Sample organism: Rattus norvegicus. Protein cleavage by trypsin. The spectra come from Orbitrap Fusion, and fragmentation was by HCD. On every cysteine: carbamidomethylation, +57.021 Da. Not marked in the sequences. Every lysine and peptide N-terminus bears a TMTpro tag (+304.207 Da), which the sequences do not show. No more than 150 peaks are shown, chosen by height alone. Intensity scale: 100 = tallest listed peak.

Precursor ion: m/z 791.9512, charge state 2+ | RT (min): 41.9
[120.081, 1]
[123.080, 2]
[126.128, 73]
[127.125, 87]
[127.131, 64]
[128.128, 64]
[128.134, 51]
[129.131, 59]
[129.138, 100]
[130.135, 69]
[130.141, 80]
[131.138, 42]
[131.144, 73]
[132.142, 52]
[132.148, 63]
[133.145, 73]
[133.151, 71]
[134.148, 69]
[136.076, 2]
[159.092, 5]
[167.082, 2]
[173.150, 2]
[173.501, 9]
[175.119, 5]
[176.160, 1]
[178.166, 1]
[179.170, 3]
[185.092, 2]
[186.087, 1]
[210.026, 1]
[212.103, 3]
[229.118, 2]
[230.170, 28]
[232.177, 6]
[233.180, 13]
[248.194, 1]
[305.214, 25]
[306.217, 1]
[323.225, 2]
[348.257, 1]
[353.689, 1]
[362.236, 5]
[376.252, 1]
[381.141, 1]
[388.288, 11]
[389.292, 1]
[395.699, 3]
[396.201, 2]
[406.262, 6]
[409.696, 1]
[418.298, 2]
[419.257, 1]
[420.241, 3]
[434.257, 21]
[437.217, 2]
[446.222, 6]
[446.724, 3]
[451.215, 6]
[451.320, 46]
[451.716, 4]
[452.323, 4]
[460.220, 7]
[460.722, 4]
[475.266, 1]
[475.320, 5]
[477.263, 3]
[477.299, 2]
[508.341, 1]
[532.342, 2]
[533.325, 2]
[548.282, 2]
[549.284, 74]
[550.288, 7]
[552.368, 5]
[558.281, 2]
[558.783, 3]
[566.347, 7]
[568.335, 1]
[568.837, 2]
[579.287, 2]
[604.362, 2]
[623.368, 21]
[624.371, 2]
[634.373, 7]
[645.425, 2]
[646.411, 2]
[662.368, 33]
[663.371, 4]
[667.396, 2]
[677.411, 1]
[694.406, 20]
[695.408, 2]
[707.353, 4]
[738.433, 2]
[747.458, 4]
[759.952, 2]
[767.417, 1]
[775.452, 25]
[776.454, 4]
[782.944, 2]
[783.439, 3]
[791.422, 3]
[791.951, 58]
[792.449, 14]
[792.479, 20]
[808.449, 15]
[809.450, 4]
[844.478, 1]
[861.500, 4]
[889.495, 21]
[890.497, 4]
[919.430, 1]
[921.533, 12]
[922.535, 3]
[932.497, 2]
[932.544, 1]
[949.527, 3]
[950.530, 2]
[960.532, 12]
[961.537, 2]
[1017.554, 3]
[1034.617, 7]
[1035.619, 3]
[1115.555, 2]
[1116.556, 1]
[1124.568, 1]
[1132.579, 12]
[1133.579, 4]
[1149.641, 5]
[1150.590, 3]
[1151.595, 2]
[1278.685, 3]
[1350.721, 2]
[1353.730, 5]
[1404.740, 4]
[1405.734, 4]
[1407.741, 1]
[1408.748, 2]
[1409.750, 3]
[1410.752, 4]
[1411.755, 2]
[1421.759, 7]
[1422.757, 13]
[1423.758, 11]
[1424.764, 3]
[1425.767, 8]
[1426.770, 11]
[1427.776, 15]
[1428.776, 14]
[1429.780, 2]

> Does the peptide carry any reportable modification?
Nope.

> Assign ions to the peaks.
y1 +K 451.320, y2 +D 566.347, y3 +G 623.368, y4 +A 694.406, y5 +N 808.449, y6 +L 921.533, y7 +I 1034.617, y8 +D 1149.641, b1 +E 434.257, b2 +D 549.284, b3 +I 662.368, b4 +L 775.452, b5 +N 889.495, b6 +A 960.532, b7 +G 1017.554, b8 +D 1132.579, b8-NH3 1115.555, a1 406.262, a3 634.373, a4 747.458, a5 861.500, a6 932.544, precursor-H2O 2+ 782.944, precursor-NH3 2+ 783.439, precursor 2+ 791.951, int NA 186.087, int DI 229.118, whole tag 305.214, tag reporter 126.128, tag reporter 127.125, tag reporter 127.131, tag reporter 128.128, tag reporter 128.134, tag reporter 129.131, tag reporter 129.138, tag reporter 130.135, tag reporter 130.141, tag reporter 131.138, tag reporter 131.144, tag reporter 132.142, tag reporter 132.148, tag reporter 133.145, tag reporter 133.151, tag reporter 134.148, whole tag M+1 306.217, y1 M+1 452.323, b2 M+1 550.288, y3 M+1 624.371, b3 M+1 663.371, y4 M+1 695.408, b4 M+1 776.454, precursor 2+ M+1 792.449, y5 M+1 809.450, b5 M+1 890.497, y6 M+1 922.535, b6 M+1 961.537, y7 M+1 1035.619, b8-NH3 M+1 1116.556, b8 M+1 1133.579

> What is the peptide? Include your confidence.
EDILNAGDK (confidence 0.99)

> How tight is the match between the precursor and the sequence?
Taking 791.9502 as the calculated m/z, the error equals +1.2 ppm.

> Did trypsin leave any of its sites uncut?
No site was missed.

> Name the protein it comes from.
Non-structural maintenance of chromosomes element 4 (Nsmce4a, A6IA35), residues 98 to 106.